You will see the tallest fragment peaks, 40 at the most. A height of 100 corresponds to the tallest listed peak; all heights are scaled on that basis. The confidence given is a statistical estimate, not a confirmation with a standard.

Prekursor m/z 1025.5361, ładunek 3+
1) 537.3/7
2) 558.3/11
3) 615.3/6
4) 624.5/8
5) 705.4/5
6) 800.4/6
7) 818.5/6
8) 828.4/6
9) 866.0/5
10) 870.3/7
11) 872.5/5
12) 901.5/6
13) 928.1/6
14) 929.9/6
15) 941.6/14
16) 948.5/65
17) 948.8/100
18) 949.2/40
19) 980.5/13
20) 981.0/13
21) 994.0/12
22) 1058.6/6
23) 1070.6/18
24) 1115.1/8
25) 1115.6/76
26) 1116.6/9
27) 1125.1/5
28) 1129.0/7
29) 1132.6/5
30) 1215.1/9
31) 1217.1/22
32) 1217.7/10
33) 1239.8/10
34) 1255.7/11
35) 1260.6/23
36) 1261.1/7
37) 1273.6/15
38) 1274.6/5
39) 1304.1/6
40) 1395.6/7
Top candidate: NVPLISGFIEPDVFAMAGTPAEIYNPALK, probability 90%
Error: +1.0 ppm | Share of listed intensity explained: 44% | Backbone bonds with an ion: 10 of 28 | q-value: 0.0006 | Protein: Porin (BAE27_04575, A0A1E7YPG6) | Location: 42-70 | Measured neutral mass: 3073.586 Da
Fragment ions: b(5) 537.3; y(10) 2+ 558.3; b(6) 624.5; y(6) 705.4; y(7) 818.5; b(8) 828.4; b(16) 2+ 866.0; b(17) 2+ 901.5; b(9) 941.6; b(19) 2+ 980.5; y(19)-H2O 2+ 994.0; y(20)-H2O 2+ 1058.6; b(10) 1070.6; y(21)-H2O 2+ 1115.1; y(10) 1115.6; y(10) isotope 1116.6; b(22) 2+ 1129.0; y(12)-H2O 1255.7; y(24)-H2O 2+ 1260.6; y(12) 1273.6; y(12) isotope 1274.6

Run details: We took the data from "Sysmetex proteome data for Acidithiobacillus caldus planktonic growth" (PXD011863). Material from Acidithiobacillus caldus was analysed. Part of a biomining project studying planktonic and mineral-attached (biofilm) cells of acidophilic bacteria during chalcopyrite bioleaching, alone or in combinations and inoculation orders. This dataset holds proteomes of planktonic Acidithiobacillus caldus cells. The protease here was trypsin. The spectra were recorded on LTQ Orbitrap Elite. Fragment m/z values are accurate only to about 0.5.